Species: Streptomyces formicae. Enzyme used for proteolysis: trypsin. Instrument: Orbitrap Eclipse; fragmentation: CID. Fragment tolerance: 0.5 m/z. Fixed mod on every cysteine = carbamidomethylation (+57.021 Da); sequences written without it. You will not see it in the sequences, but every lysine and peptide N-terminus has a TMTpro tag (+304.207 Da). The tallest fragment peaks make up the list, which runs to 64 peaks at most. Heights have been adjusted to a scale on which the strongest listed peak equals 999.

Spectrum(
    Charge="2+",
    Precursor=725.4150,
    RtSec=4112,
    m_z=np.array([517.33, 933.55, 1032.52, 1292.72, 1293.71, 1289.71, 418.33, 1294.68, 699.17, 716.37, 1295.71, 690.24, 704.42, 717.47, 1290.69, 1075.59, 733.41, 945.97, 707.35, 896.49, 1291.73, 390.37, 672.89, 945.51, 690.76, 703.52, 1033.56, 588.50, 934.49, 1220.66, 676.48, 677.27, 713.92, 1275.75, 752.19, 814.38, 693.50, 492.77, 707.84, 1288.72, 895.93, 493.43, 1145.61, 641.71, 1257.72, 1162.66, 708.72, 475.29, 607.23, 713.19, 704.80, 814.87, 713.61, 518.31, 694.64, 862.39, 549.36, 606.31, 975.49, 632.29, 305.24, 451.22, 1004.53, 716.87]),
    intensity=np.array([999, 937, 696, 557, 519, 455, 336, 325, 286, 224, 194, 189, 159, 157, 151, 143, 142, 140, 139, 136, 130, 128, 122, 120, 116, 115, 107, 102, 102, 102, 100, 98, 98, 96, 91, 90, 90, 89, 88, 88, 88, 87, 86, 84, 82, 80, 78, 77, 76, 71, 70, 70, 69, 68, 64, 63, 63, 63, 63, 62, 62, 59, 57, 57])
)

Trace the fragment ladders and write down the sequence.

Taking the precursor at m/z 725.4150 with its charge of 2+, we get a neutral mass of 1448.815 Da.

y series, read from the C-terminus, beginning at water plus a proton (19.018):
y 517.33: +498.31 = residues left unassigned
y 632.29: +114.96 = D
y 733.41: +101.12 = T
y 862.39: +128.98 = E
y 975.49: +113.10 = L/I
y 1032.52: +57.03 = G
Last y ion to whole peptide (MH+): 417.30 = L/I with the terminal +304.21

b series, reading in from the N-terminus, initial value a proton (1.007):
b1 418.33: +417.32 = L/I with the terminal +304.21
b2 475.29: +56.96 = G
b3 588.50: +113.21 = L/I
b4 717.47: +128.97 = E
b6 933.55: +216.08 = possibly D + T, or E + S (order not shown)
b7 1004.53: +70.98 = A
b8 1075.59: +71.06 = A
b9 1162.66: +87.07 = S
b10 1275.75: +113.09 = L/I
What is left from the last b ion to MH+ less water: 156.06 = R

The assignment is IGLETDAASLR, and calculation gives its mass as 1448.816 Da. The steps do not tell L from I, so the letters chosen there are not shown by the ladders.

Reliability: 99%
Peak identities:
m/z 390.37: a1
m/z 418.33: b1
m/z 475.29: b2
m/z 517.33: y5
m/z 518.31: y5 isotope
m/z 588.50: b3
m/z 632.29: y6
m/z 717.47: b4
m/z 733.41: y7
m/z 862.39: y8
m/z 933.55: b6
m/z 934.49: b6 isotope
m/z 975.49: y9
m/z 1004.53: b7
m/z 1032.52: y10
m/z 1033.56: y10 isotope
m/z 1075.59: b8
m/z 1162.66: b9
m/z 1257.72: b10-H2O
m/z 1275.75: b10